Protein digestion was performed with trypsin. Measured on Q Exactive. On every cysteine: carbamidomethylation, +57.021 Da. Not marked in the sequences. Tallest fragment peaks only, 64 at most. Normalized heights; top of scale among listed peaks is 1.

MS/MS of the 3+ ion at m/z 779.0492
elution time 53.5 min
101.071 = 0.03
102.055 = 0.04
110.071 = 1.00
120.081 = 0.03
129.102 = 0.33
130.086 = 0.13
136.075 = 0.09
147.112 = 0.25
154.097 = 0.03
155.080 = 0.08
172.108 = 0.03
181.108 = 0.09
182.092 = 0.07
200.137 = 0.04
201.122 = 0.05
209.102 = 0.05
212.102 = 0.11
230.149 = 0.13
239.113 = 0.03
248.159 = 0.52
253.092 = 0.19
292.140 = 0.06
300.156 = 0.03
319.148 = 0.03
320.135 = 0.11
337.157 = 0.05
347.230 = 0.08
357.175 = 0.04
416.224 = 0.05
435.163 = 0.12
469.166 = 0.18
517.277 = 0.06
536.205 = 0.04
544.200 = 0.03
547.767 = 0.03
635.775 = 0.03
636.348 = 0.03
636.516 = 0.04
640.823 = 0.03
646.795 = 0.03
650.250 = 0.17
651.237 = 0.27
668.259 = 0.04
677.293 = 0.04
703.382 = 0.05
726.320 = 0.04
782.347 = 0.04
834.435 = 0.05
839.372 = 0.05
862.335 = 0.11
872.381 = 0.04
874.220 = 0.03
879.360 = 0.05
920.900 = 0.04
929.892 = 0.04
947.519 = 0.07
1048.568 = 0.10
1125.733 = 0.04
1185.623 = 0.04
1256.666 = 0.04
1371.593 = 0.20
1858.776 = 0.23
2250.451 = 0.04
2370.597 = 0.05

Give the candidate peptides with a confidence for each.
QAHDTDPNLSAHTMLENLVTK 0.99

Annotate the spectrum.
- 101.071: a1
- 102.055: E immonium
- 110.071: H immonium
- 129.102: y1-H2O
- 130.086: y1-NH3
- 147.112: y1
- 172.108: a2
- 181.108: internal AH-CO
- 182.092: b2-H2O
- 201.122: internal LS
- 209.102: internal AH
- 212.102: internal PN
- 230.149: y2-H2O
- 239.113: internal HT
- 248.159: y2
- 253.092: internal HD
- 319.148: b3-H2O
- 320.135: b3-NH3
- 337.157: b3
- 347.230: y3
- 357.175: internal LEN
- 435.163: b4-NH3
- 469.166: internal HDTD
- 536.205: b5-NH3
- 635.775: b12-NH3++
- 650.250: b6-H2O
- 651.237: b6-NH3
- 668.259: b6
- 834.435: y15++
- 862.335: b8-NH3
- 872.381: b16-H2O++
- 879.360: b8
- 929.892: b17-NH3++
- 947.519: y8
- 1048.568: y9
- 1185.623: y10
- 1256.666: y11
- 1371.593: b13-NH3
- 1858.776: b17-NH3

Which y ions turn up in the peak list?
y1, y2, y3, y8, y9, y10, y11 and y15.

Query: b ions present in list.
b3, b6 and b8.